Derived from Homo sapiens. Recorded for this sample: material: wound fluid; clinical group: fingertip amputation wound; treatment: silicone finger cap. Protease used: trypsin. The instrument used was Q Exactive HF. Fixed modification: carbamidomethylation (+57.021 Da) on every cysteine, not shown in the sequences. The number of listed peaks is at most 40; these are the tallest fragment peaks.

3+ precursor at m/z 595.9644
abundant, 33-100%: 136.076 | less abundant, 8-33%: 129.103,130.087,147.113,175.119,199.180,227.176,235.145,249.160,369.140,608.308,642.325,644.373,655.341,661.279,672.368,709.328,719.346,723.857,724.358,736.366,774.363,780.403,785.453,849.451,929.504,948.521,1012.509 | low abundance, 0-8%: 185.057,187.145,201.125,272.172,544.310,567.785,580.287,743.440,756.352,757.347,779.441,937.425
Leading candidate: DDSKNTLYLQM[Oxidation]NSLK - fairly confident, 90%
Mass error: +5.5 ppm | Intensity explained: 53% | Cleavages seen: 6 of 14 | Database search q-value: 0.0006 | Protein: Immunoglobulin heavy variable 3-15 (IGHV3-15, A0A0B4J1V0) | Neutral mass: 1784.871 Da | Order not fixed by the main ion series: D1-T6, M11-L14
Peaks accounted for:
129.103 → y(1)-H2O
130.087 → y(1)-NH3
136.076 → imm. Y
147.113 → y(1)
201.125 → SL internal
544.310 → y(5)-CH4SO
608.308 → y(5)
661.279 → b(6)
672.368 → y(6)-CH4SO
719.346 → y(6)-NH3
736.366 → y(6)
756.352 → b(7)-H2O
774.363 → b(7)
785.453 → y(7)-CH4SO
849.451 → y(7)
937.425 → b(8)
948.521 → y(8)-CH4SO
1012.509 → y(8)